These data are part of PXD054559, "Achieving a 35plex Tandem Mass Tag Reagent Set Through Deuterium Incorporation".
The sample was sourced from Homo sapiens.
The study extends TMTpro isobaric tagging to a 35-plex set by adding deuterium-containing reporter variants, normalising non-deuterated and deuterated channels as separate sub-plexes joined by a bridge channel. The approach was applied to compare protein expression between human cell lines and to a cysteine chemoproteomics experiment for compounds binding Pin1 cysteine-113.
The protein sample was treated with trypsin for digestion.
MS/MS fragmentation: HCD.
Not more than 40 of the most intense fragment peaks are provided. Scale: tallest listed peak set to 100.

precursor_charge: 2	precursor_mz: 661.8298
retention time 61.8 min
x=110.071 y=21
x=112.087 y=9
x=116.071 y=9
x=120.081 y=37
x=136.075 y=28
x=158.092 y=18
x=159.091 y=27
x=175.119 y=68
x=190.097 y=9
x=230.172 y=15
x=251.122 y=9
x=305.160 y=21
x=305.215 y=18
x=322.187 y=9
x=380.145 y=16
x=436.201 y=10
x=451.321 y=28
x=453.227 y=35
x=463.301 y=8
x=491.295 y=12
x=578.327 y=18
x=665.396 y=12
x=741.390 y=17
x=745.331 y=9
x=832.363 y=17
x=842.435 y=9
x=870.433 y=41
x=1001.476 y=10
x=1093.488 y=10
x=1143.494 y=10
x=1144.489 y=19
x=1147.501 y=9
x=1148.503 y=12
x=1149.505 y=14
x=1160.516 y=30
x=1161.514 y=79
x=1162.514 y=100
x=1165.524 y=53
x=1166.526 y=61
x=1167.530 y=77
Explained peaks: 112.087 imm. R-NH3 | 120.081 imm. F | 136.075 imm. Y | 158.092 y1-NH3+ | 159.091 imm. W | 175.119 y1+ | 305.160 y2-NH3+ | 305.215 tag ion | 322.187 y2+ | 380.145 SYE internal | 436.201 y3-NH3+ | 453.227 y3+ | 463.301 a1+ | 491.295 b1+ | 578.327 b2+ | 741.390 b3+ | 745.331 y5+ | 832.363 y6+ | 842.435 a4+ | 870.433 b4+ | 1001.476 b5+
Match: [TMTpro]-WSYEMFR
How sure: high
Modifications: a TMTpro tag on the N-terminus | Elemental formula: C56[13C]7H88N12[15N]2O15S | Theoretical neutral mass: 1321.6450 Da | Precursor mass error: +0.0 ppm | Share of listed intensity explained: 43% | Bonds covered: 6 of 6 | Protein: Acetyl-CoA carboxylase 1 (ACACA, Q13085) | Residues: 140-146 | Taxon: Homo sapiens | Observed mass: 1321.645 Da | Stretches of unproven order: none